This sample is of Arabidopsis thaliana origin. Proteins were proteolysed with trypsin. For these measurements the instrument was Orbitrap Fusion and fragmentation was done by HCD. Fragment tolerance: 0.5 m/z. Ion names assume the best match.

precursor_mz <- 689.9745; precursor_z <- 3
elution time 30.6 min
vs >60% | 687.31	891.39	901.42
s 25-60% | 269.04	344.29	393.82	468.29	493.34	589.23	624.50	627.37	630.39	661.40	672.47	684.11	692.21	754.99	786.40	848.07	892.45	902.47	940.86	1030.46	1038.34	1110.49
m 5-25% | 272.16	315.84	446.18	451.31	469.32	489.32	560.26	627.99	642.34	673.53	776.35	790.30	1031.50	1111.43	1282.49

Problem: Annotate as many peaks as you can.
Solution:
ion	m/z
y5	493.34
y6 +H	630.39
y6++	315.84
y7 +G	687.31
y8 +V	786.40
y9 +D	901.42
y9++	451.31
y10 +E	1030.46
y11++ +F	589.23
y14++ +TDD	754.99
y15++ +A	790.30
y16++ +D	848.07
y18++ +GK	940.86
y18+++	627.37
b5	489.32
b6 +A	560.26
b7 +T	661.40
b8 +D	776.35
b9 +D	891.39
b9++	446.18
b10 +F	1038.34
b12 +ED	1282.49
y7++ or y10+++	344.29
precursor-H2O+++	684.11
b9 13C	892.45
y9 13C	902.47
y10 13C	1031.50

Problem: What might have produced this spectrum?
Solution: STGKDATDDFEDVGHSSTAK
Probability correct: 0.99

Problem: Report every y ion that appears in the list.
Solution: y5, y6, y7, y8, y9, y10, y11, y14, y15, y16 and y18.

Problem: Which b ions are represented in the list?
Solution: b5, b6, b7, b8, b9, b10 and b12.